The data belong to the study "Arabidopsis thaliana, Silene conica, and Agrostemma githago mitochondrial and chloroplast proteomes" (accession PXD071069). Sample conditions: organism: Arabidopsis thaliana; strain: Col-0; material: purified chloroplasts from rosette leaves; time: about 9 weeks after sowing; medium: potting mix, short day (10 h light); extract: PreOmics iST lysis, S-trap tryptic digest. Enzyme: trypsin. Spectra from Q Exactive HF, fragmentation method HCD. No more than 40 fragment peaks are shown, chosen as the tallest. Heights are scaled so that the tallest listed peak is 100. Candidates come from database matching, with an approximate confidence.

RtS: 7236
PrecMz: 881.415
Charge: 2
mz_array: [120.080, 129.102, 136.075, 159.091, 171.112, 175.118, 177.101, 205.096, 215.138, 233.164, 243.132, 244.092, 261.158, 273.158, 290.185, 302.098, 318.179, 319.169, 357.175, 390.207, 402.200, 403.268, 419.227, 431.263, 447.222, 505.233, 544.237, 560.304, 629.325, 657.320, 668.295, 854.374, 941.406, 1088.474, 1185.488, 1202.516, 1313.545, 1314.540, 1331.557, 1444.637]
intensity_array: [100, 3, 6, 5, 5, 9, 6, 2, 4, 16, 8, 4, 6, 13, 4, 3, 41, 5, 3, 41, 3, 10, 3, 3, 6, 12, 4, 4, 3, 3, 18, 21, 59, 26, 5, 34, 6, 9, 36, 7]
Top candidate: LGFIENFSWYDAGSR (near certain)
PTMs: none
Elemental formula: C82H112N20O24
Matched intensity: 94%
Stretches of unproven order: L1-G2, G13-S14
Peak assignments: 175.118 y1 +R, 319.169 y3 +GS, 390.207 y4 +A, 505.233 y5 +D, 668.295 y6 +Y, 854.374 y7 +W, 941.406 y8 +S, 1088.474 y9 +F, 1202.516 y10 +N, 1331.557 y11 +E, 1444.637 y12 +I, 171.112 b2 +LG, 318.179 b3 +F, 431.263 b4 +I, 560.304 b5 +E, 1185.488 y10-NH3, 1313.545 y11-H2O, 1314.540 y11-NH3, 657.320 b6-NH3, 290.185 a3, 403.268 a4, 177.101 internal GF-CO, 205.096 internal GF, 215.138 internal IE-CO, 233.164 internal FI-CO, 243.132 internal IE, 244.092 internal EN, 261.158 internal FI, 357.175 internal IEN, 447.222 internal GFIE, 120.080 Imm-F, 136.075 Imm-Y, 159.091 Imm-W